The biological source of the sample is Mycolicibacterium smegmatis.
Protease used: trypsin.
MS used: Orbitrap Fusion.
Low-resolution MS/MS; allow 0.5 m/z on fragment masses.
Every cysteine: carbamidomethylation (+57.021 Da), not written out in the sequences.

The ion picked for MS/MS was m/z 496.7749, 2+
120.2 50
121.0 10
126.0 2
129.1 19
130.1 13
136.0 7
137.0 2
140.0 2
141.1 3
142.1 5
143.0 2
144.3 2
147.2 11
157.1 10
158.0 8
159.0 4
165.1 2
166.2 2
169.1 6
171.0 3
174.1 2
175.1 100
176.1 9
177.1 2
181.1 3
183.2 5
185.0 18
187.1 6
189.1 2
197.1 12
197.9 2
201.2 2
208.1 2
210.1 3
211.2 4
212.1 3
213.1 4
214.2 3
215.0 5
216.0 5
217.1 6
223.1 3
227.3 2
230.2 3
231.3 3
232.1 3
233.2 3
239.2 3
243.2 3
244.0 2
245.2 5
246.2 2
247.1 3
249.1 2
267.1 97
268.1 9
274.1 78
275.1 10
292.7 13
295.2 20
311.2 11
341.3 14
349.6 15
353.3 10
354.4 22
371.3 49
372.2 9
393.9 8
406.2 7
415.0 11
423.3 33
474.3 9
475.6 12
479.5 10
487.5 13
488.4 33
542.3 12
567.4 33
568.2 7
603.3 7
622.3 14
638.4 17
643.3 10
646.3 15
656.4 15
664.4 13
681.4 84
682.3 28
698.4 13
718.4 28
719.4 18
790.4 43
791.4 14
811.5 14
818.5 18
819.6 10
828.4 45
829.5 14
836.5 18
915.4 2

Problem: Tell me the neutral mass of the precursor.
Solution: 991.535 Da; that is (m/z − 1.00728) times 2.

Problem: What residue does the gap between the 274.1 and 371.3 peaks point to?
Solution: The two peaks differ by 97.2; this matches proline (P), residue mass 97.1.

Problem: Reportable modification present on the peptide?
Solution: No reportable modification.

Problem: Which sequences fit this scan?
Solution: FFNGRPVR (firm)

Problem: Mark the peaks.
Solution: y1 175.1, y2 274.1, y3 371.3, y5++ 292.7, y6 698.4, y7++ 423.3, b2 295.2, b5 622.3, b7 818.5, y1-H2O 157.1, y3-H2O 353.3, y5-NH3 567.4, y6-NH3 681.4, a2 267.1, y3 isotope 372.2, y5-NH3 isotope 568.2, y6-NH3 isotope 682.3, b7 isotope 819.6

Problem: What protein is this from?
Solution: Glycogen debranching enzyme GlgX (glgX, I7GFV2), residues 581 to 588.

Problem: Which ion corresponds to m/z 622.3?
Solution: Identity of m/z 622.3: b5 - the first 5 residues (FFNGR), charge 1+.

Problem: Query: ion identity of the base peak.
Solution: The ion y1 gives the peak at m/z 175.1; it corresponds to the last residue (R), charge 1+.